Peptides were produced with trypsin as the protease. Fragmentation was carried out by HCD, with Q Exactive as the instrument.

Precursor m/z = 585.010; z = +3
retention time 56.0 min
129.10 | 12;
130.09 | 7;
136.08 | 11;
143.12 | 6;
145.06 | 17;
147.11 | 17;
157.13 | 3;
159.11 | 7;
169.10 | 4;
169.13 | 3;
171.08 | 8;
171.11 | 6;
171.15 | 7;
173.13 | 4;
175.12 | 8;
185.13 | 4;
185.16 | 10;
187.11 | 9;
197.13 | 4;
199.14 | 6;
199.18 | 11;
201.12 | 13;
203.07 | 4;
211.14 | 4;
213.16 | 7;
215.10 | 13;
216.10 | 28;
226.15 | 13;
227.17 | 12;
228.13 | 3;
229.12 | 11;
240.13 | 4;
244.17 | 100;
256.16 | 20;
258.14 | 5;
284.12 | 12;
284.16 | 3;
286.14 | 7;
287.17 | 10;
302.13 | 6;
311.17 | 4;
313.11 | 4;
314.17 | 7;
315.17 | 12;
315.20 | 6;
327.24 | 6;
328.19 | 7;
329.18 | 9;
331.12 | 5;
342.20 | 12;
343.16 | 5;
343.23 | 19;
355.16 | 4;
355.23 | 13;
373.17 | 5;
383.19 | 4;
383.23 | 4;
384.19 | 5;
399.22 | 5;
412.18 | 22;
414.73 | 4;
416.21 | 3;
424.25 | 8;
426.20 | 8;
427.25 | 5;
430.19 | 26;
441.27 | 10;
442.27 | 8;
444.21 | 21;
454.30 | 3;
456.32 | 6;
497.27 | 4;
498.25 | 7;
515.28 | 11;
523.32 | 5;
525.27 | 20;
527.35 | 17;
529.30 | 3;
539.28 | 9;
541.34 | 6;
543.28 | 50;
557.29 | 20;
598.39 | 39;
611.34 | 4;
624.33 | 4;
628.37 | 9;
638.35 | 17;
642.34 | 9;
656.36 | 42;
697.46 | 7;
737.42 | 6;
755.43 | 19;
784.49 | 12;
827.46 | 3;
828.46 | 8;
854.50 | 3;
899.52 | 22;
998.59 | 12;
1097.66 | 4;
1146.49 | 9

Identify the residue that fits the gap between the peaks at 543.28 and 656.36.
The interval measures 113.08 and matches leucine or isoleucine (L/I), residue mass 113.08.

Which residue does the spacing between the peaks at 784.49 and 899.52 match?
The gap amounts to 115.03; the matching residue is aspartate (D) at residue mass 115.03.

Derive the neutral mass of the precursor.
1752.008 Da, i.e. (m/z − 1.00728) × 3.

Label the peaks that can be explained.
* 147.11 = y1+
* 244.17 = y2+
* 343.23 = y3+
* 456.32 = y4+
* 527.35 = y5+
* 598.39 = y6+
* 697.46 = y7+
* 784.49 = y8+
* 899.52 = y9+
* 998.59 = y10+
* 1097.66 = y11+
* 145.06 = b2+
* 216.10 = b3+
* 315.17 = b4+
* 430.19 = b5+
* 543.28 = b6+
* 656.36 = b7+
* 755.43 = b8+
* 854.50 = b9+
* 129.10 = y1-H2O+
* 130.09 = y1-NH3+
* 226.15 = y2-H2O+
* 412.18 = b5-H2O+
* 525.27 = b6-H2O+
* 638.35 = b7-H2O+
* 737.42 = b8-H2O+
* 287.17 = a4+
* 515.28 = a6+
* 628.37 = a7+
* 143.12 = internal AV-CO
* 157.13 = internal AL-CO
* 159.11 = internal SV-CO
* 169.10 = internal SV-H2O
* 169.13 = internal VP-CO
* 171.11 = internal AV
* 171.15 = internal VV-CO
* 185.13 = internal AL
* 185.16 = internal IV-CO
* 187.11 = internal SV
* 197.13 = internal VP
* 199.14 = internal VV
* 199.18 = internal II-CO
* 201.12 = internal DI-CO
* 203.07 = internal DS
* 213.16 = internal IV
* 215.10 = internal VD
* 227.17 = internal II
* 228.13 = internal GAV
* 229.12 = internal DI
* 240.13 = internal SVA-H2O
* 256.16 = internal AAL
* 258.14 = internal SVA
* 284.12 = internal VDS-H2O
* 286.14 = internal AVD
* 302.13 = internal VDS
* 314.17 = internal VVD
* 328.19 = internal VDI
* 329.18 = internal SVAA
* 342.20 = internal DII
* 343.16 = internal GAVD
* 355.23 = internal VAAL
* 373.17 = internal DSVA
* 399.22 = internal AVDI
* 427.25 = internal IVVD
* 441.27 = internal VDII

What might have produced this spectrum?
SGAVDIIVVDSVAALVPK
Posterior probability: 0.99

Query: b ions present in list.
b2, b3, b4, b5, b6, b7, b8 and b9.

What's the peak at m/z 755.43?
Identity of m/z 755.43: b8+ - the first 8 residues (SGAVDIIV), charge 1+.